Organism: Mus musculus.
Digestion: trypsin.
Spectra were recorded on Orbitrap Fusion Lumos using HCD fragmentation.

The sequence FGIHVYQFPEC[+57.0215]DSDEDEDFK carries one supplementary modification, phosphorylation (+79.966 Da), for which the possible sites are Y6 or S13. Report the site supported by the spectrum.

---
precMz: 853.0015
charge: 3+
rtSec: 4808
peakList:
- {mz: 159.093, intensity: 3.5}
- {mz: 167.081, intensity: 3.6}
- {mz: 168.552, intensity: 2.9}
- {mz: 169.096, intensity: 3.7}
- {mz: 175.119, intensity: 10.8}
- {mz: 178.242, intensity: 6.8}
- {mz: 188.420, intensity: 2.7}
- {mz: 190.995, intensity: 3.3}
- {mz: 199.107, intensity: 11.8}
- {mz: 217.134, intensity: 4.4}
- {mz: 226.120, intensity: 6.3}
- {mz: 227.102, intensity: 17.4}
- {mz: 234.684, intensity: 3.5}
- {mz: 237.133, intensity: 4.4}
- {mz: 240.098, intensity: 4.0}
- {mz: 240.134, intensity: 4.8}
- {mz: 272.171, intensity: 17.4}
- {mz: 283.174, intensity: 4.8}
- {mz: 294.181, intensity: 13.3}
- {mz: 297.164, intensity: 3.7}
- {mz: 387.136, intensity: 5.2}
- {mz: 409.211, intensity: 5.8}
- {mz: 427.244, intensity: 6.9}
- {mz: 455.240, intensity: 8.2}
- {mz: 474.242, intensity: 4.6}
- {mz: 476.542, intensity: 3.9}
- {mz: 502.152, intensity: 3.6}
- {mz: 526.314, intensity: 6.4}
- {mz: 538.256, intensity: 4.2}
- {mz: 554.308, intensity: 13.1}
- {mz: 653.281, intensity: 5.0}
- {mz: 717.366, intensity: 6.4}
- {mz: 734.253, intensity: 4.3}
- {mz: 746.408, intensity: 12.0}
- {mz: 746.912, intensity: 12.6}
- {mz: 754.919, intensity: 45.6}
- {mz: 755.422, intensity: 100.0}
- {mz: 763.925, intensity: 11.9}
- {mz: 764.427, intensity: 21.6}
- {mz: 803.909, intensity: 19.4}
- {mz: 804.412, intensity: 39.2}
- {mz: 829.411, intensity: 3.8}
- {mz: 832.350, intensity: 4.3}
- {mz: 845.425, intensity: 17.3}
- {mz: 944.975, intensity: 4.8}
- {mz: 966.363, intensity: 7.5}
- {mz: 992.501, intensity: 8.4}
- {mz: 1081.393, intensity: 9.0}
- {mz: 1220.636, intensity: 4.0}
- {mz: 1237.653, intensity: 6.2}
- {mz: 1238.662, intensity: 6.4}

Modification site S13, peptide FGIHVYQFPEC[+57.0215]DS[+79.9663]DEDEDFK. The ions b6 at 717.366, b7 at 845.425 and b8 at 992.501 fit S13 and not Y6.

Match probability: 99%
Fragment ions: 294.181 = y2 | 409.211 = y3 | 427.244 = a4 | 455.240 = b4 | 526.314 = a5 | 538.256 = y4 | 554.308 = b5 | 653.281 = y5 | 717.366 = b6 | 734.253 = y12-H3PO4^2 | 845.425 = b7 | 966.363 = y8-H3PO4 | 992.501 = b8 | 1081.393 = y9-H3PO4